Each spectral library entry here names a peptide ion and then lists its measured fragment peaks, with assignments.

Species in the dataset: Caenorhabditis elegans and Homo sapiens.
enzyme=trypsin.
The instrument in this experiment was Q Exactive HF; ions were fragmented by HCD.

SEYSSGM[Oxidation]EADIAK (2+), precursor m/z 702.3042
101.0708	8	?
112.0503	5	?
126.0547	9	?
129.1020	15	y(1)-18
130.0860	9	y(1)-17
136.0631	7	?
136.0753	100	immonium Y
147.1125	23	y(1)
152.0557	5	?
154.0493	10	?
157.1333	5	?
171.0764	11	?
175.1194	7	?
185.1281	12	?
186.0870	10	?
189.0865	44	a(2)
211.1434	9	?
213.0864	8	?
217.0815	56	b(2)
218.1499	13	y(2)
223.1074	10	?
242.1496	5	?
251.1015	8	?
257.1231	16	?
259.1760	7	?
262.1388	18	?
303.6568	18	?
326.1696	32	?
329.2004	6	?
331.2332	6	y(3)
356.1915	15	?
357.1942	17	?
362.1329	5	b(3)-18
370.2073	9	?
371.2112	18	?
375.2228	9	?
380.1458	5	b(3)
410.2032	5	?
411.2057	7	?
425.2586	6	?
427.2270	11	?
428.2287	20	?
439.2568	5	?
440.2564	14	?
442.2881	6	?
446.2601	6	y(4)
470.2798	9	?
482.2442	6	?
496.2965	9	?
499.2716	8	?
517.2945	7	y(5)
541.3181	8	?
585.3604	10	?
586.3617	68	?
615.3211	7	?
646.3456	8	y(6)
683.3842	6	?
684.3771	5	?
850.3990	9	y(8)
873.4310	12	y(9)-64
937.4301	14	y(9)
960.4661	12	y(10)-64
1024.4708	12	y(10)
1042.5293	8	?
Match confidence: 99%

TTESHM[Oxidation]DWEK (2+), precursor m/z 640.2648
102.0547	12	immonium E
110.0713	20	immonium H
112.8783	11	?
128.1040	10	?
129.1019	58	y(1)-18
130.0648	15	?
130.0861	100	y(1)-17
136.0759	19	?
144.4605	11	?
147.1125	76	y(1)
157.0966	20	?
159.0908	16	immonium W
167.5444	11	?
175.1073	48	a(2)
175.1217	21	?
185.0920	46	b(2)-18
203.1022	45	b(2)
207.1138	14	?
258.1458	15	y(2)-18
260.7410	11	?
267.6611	11	?
302.1962	83	?
303.6265	15	?
303.6623	24	?
314.1338	12	b(3)-18
380.1219	18	?
462.2374	22	y(3)
577.2611	15	y(4)
699.4865	14	?
797.3574	13	y(6)-64
818.3108	13	?
884.3885	15	y(7)-64
948.3876	19	y(7)
1013.4445	18	?
Match confidence: 99%

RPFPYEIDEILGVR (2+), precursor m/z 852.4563
120.0803	70	immonium F
129.1021	42	?
136.0757	47	immonium Y
144.4691	18	?
147.1129	27	?
157.1086	46	y(1)-18
158.0922	18	y(1)-17
171.1130	14	internal LG
175.1179	100	y(1)
196.4239	12	?
196.6312	12	?
201.1232	24	internal ID-28
219.1494	17	?
229.1167	18	internal ID
243.1340	14	internal EI
251.1457	16	?
257.1623	17	y(2)-17
303.6367	82	?
303.6785	31	?
304.0994	13	?
314.1819	17	y(3)-17
331.2099	23	y(3)
516.3259	17	?
557.3732	30	y(5)
560.4949	15	?
680.1402	15	?
686.4187	76	y(6)
790.3935	18	b(6)
843.4516	44	p-18^2
843.9529	76	p-17^2
928.5143	25	?
1018.5034	53	b(8)
1147.5436	28	b(9)
1148.5283	17	?
1260.6171	16	b(10)
1303.6936	30	y(11)
1547.8118	37	y(13)
Match confidence: 99%